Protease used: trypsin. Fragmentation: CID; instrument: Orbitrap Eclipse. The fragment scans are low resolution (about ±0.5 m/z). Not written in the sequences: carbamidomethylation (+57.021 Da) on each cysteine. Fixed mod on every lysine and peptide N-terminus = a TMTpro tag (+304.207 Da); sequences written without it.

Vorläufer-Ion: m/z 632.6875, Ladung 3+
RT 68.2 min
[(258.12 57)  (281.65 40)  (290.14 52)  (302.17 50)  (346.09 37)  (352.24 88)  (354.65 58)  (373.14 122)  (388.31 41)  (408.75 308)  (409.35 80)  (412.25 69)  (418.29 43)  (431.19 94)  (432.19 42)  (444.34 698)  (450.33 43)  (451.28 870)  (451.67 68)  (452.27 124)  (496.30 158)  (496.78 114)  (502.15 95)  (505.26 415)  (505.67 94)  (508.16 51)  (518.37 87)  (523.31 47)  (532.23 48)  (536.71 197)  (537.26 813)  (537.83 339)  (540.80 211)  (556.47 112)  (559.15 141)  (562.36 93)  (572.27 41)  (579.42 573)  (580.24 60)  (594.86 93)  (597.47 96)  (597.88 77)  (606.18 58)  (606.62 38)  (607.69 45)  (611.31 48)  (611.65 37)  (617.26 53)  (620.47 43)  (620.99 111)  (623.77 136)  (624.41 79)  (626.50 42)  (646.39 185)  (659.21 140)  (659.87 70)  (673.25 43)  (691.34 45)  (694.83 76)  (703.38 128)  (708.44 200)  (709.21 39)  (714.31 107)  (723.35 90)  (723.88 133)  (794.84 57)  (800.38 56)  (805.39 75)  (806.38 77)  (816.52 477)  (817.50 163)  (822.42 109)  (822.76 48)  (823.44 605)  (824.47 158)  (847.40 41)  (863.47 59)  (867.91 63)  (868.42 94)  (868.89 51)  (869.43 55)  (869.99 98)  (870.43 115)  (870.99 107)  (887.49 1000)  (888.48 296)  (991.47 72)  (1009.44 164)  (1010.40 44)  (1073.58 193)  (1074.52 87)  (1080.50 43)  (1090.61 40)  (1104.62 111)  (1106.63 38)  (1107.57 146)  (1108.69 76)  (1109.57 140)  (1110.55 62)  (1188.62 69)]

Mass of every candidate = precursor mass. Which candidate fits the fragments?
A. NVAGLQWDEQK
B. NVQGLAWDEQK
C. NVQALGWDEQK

Choose B, NVQGLAWDEQK. Matched fragment ions of the b and y series: 14 for A, 19 for B and 14 for C.

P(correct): 0.99
Peak identities:
887.49: b6
451.28: y1
537.26: b7^2
444.34: b6^2
823.44: y4
579.42: y2
816.52: b5
505.26: y5^2
408.75: b5^2
888.48: b6 iso1
540.80: y6^2
708.44: y3
1073.58: b7
646.39: b3
1009.44: y5
817.50: b5 iso1
824.47: y4 iso1
496.30: y5-H2O^2
659.21: b9^2
703.38: b4
714.31: b10-H2O^2
597.47: y7^2
594.86: b8^2
562.36: y2-NH3
723.35: b10^2
1074.52: b7 iso1
518.37: b2
806.38: y4-NH3
805.39: y4-H2O
991.47: y5-H2O
1188.62: b8
412.25: y4^2
580.24: y2 iso1
290.14: y2^2
691.34: y3-NH3
1010.40: y5 iso1
1080.50: y6